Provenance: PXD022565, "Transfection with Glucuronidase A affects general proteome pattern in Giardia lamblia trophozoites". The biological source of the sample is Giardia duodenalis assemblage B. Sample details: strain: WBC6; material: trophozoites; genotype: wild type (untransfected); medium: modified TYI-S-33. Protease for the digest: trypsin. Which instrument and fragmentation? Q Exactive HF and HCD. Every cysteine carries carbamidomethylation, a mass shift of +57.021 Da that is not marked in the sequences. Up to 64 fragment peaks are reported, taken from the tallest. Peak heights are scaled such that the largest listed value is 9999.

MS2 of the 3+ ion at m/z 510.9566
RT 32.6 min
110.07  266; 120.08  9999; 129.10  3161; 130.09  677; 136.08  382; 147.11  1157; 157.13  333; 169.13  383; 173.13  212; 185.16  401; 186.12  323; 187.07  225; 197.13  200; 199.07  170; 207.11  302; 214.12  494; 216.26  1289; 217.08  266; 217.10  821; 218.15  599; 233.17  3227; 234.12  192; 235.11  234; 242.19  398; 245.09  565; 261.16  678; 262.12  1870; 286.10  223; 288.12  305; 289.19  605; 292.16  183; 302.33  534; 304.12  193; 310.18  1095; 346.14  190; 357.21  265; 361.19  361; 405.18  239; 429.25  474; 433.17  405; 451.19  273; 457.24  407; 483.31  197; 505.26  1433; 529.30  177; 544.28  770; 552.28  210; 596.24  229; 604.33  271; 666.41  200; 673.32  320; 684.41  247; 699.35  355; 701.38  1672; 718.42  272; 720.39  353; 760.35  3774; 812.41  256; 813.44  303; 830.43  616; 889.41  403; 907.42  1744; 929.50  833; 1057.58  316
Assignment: FNVIKVEPVSEAAK
Confidence in the match: 0.99
Modified residues: none
Matched intensity: 57%
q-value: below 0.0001
Precursor neutral mass: 1529.848 Da
Residues the ladder does not order: F1-N2, S10-E11
Peak annotations:
120.08 → imm F
129.10 → y1-H2O+
130.09 → y1-NH3+
147.11 → y1+
169.13 → int PV-CO
186.12 → int NV-CO
197.13 → int PV
214.12 → int NV
218.15 → y2+
234.12 → a2+
242.19 → int IK
245.09 → b2-NH3+
262.12 → b2+
288.12 → int SEA
289.19 → y3+
357.21 → int KVE
361.19 → b3+
457.24 → b4-NH3+
505.26 → y5+
529.30 → y10++
604.33 → y6+
684.41 → b6-NH3+
701.38 → y7+
812.41 → y8-H2O+
813.44 → b7-NH3+
830.43 → y8+
929.50 → y9+
1057.58 → y10+
Looks chimeric with: IFSESFYK (2+, m/z 510.76): b2+ 261.16, y2+ 310.18, y4+ 544.28, y5+ 673.32, y6+ 760.35, y7+ 907.42